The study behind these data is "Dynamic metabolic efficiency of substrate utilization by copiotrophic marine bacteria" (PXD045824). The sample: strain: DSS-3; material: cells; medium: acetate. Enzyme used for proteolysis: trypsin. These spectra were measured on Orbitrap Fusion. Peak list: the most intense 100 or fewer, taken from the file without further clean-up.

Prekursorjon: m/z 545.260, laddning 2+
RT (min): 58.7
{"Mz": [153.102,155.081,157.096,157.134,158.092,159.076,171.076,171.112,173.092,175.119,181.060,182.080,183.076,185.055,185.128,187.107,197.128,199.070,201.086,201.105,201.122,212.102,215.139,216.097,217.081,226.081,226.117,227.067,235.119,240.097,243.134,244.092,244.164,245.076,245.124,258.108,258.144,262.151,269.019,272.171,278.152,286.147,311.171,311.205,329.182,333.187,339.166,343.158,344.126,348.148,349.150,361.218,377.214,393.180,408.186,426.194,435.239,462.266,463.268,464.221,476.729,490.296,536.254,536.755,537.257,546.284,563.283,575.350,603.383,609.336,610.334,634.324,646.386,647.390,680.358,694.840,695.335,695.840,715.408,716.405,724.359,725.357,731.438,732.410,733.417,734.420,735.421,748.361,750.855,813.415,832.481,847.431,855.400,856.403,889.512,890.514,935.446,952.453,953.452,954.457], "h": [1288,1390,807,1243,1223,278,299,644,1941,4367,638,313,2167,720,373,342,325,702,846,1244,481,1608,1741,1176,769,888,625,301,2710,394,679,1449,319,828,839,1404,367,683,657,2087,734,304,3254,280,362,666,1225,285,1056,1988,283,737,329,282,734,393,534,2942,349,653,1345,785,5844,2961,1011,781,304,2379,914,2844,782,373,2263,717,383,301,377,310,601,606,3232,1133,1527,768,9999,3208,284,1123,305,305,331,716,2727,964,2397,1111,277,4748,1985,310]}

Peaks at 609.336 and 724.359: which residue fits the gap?
Gap 115.023: aspartate (D), residue mass 115.027.

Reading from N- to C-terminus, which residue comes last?
It is arginine (R).

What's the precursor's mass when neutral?
1088.505 Da, which is the difference m/z − 1.00728 multiplied by 2.

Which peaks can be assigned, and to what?
536.254: precursor-H2O^2+; 952.453: y8; 175.119: y1; 724.359: y6; 536.755: precursor-H2O^2+ iso1; 609.336: y5; 855.400: y7; 235.119: b2; 348.148: b3-H2O; 953.452: y8 iso1; 476.729: y8^2+; 158.092: y1-NH3; 725.357: y6 iso1; 344.126: internal PMD; 537.257: precursor-H2O^2+ iso2; 856.403: y7 iso1; 610.334: y5 iso1; 333.187: y3; 954.457: y8 iso2; 349.150: b3-H2O iso1

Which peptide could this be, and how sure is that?
HPMDYLSAR
Probability correct: 98%
Likely co-fragmented peptide: NEVNAVADMK, 2+, precursor 545.76. Ions: 244.092: b2; 278.152: y2; 343.158: b3; 393.180: y3; 563.283: y5; 634.324: y6; 748.361: y7; 847.431: y8